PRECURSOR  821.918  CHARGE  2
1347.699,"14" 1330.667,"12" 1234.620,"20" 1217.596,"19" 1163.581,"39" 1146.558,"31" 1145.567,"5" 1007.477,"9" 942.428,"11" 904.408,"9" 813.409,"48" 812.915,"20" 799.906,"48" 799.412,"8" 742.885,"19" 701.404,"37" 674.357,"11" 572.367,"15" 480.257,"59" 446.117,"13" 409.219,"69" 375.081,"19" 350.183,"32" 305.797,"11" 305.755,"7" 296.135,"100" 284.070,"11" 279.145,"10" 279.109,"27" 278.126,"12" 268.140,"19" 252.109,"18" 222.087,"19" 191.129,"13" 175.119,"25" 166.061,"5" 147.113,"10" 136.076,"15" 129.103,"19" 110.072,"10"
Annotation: 175.119 is y1; 572.367 is y4; 701.404 is y5; 1163.581 is y9; 1234.620 is y10; 1347.699 is y11; 674.357 is y11 2+; 742.885 is y12 2+; 296.135 is b2; 409.219 is b3; 480.257 is b4; 942.428 is b8; 799.412 is y6-NH3; 1145.567 is y9-H2O; 1146.558 is y9-NH3; 1217.596 is y10-NH3; 1330.667 is y11-NH3; 278.126 is b2-H2O; 268.140 is a2; 812.915 is parent-H2O 2+; 813.409 is parent-NH3 2+; 110.072 is imm. H; 136.076 is imm. Y
Best match: [Carbamidomethyl]-THLAPYSDELRQR
Chance of being right: 0.90
Modified residues: carbamidomethylation on the N-terminus | Elemental formula: C70H111N23O23 | Monoisotopic mass: 1641.8223 Da | Bonds covered: 7 of 12 | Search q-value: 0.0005 | Protein: Apolipoprotein A-I (APOA1, P02647) | Location: 185-197 | Organism: Homo sapiens | Order not fixed by the main ion series: P5-D8, L10-Q12

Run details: The sample material stems from Homo sapiens. The sample: material: HDL from plasma; clinical group: healthy control (potential kidney donor). Digested with trypsin. The instrument was Q Exactive.